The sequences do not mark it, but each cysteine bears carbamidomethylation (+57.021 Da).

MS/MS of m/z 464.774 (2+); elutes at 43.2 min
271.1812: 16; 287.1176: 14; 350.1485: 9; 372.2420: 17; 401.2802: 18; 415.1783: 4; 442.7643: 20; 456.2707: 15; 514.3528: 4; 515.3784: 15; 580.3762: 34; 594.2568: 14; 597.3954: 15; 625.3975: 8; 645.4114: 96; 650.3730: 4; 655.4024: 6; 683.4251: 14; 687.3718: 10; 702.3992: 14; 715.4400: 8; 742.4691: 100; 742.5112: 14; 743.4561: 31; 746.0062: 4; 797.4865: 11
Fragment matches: 401.2802 y3, 645.4114 y5, 742.4691 y6, 415.1783 b3, 271.1812 y2-NH3, 456.2707 parent-NH3++
ID: WPMIILR (confidence 95%)
Mods: none | Calculated mass: 927.5364 Da | Bond coverage: 4 of 6 | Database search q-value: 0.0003 | From protein: Probable phosphoketolase (BAB2_0836, Q2YK44) | Species: Brucella abortus | Observed mass: 927.533 Da

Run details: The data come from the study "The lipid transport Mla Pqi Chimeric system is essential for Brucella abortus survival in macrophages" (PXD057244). Sampled organism(s): Brucella abortus. Sample conditions: material: cell lysate; extract: Strep-tag affinity pull-down of MpcA (MagStrep XT beads). The digesting enzyme was trypsin. Spectrometer: timsTOF Pro.